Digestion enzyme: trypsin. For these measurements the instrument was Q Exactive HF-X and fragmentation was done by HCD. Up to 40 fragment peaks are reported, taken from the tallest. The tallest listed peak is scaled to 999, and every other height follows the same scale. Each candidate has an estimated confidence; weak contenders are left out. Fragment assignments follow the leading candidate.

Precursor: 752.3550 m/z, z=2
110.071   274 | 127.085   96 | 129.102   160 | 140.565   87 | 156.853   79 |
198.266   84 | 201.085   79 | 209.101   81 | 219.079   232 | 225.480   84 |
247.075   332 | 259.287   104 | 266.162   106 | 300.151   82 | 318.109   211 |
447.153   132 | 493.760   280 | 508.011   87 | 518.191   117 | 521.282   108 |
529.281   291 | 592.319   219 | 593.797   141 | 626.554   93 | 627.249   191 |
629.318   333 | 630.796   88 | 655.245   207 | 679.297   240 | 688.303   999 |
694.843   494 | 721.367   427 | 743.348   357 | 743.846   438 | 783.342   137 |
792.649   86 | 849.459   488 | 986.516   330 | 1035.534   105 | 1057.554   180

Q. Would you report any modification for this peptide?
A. No.

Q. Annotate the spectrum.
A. 521.282 -> y4, 592.319 -> y5 +A, 721.367 -> y6 +E, 849.459 -> y7 +K, 986.516 -> y8 +H, 493.760 -> y8^2, 1057.554 -> y9 +A, 529.281 -> y9^2, 593.797 -> y10^2 +E, 629.318 -> y11^2 +A, 694.843 -> y12^2 +M, 247.075 -> b2 +DM, 318.109 -> b3 +A, 447.153 -> b4 +E, 518.191 -> b5 +A, 655.245 -> b6 +H, 783.342 -> b7 +K, 679.297 -> b12^2, 129.102 -> y1-H2O, 219.079 -> a2, 627.249 -> a6, 743.348 -> precursor-H2O^2, 743.846 -> precursor-NH3^2, 201.085 -> internal AE, 209.101 -> internal AH, 266.162 -> internal HK, 110.071 -> imm(H)

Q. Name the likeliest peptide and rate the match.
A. DMAEAHKEAMSRK
Confidence: 99%